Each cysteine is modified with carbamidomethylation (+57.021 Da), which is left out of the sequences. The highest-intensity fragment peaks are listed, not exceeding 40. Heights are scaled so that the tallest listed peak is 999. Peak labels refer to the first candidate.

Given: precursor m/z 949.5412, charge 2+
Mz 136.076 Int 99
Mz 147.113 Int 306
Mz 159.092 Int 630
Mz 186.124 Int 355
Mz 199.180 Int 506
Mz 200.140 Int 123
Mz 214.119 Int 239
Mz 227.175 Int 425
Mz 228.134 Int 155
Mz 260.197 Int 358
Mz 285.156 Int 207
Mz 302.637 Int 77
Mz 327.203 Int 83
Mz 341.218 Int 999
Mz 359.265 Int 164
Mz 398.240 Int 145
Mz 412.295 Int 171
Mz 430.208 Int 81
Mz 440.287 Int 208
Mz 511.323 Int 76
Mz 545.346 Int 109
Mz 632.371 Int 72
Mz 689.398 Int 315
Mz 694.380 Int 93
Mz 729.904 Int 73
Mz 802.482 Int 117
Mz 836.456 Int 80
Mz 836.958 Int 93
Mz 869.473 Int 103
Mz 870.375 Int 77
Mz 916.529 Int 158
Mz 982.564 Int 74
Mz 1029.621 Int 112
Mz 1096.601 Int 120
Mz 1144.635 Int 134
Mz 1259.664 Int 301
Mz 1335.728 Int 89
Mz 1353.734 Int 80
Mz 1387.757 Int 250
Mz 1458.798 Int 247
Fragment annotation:
| m/z | ion |
|---|---|
| 147.113 | y_1 |
| 260.197 | y_2 |
| 359.265 | y_3 |
| 545.346 | y_4 |
| 632.371 | y_5 |
| 689.398 | y_6 |
| 802.482 | y_7 |
| 916.529 | y_8 |
| 1144.635 | y_10 |
| 1259.664 | y_11 |
| 1387.757 | y_12 |
| 694.380 | y_12²⁺ |
| 1458.798 | y_13 |
| 729.904 | y_13²⁺ |
| 836.456 | y_15²⁺ |
| 227.175 | b_2 |
| 341.218 | b_3 |
| 440.287 | b_4 |
| 511.323 | b_5 |
| 869.473 | b_8 |
| 982.564 | b_9 |
| 1096.601 | b_10 |
| 1353.734 | b_13 |
| 1335.728 | b_13-H2O |
| 199.180 | a_2 |
| 412.295 | a_4 |
| 186.124 | internal-NV-CO |
| 200.140 | internal-AK |
| 214.119 | internal-NV |
| 228.134 | internal-IN |
| 285.156 | internal-NVA |
| 327.203 | internal-INV |
| 398.240 | internal-INVA |
| 430.208 | internal-GSWV |
| 159.092 | W immonium |
| 836.958 | y_15²⁺ isotope |
What it could be:
* LINVAKDDINIGSWVLK (confidence 0.99)
Elemental formula: C87H144N22O25; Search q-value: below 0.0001; Species: Echinococcus multilocularis; Order not fixed by the main ion series: none

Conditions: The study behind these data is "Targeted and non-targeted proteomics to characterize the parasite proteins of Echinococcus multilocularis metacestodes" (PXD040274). The analysed material came from Echinococcus multilocularis. The sample: material: metacestode vesicle tissue; method: nanoLC C18, Q Exactive, data-dependent label-free. enzyme=trypsin. Fragmentation = HCD.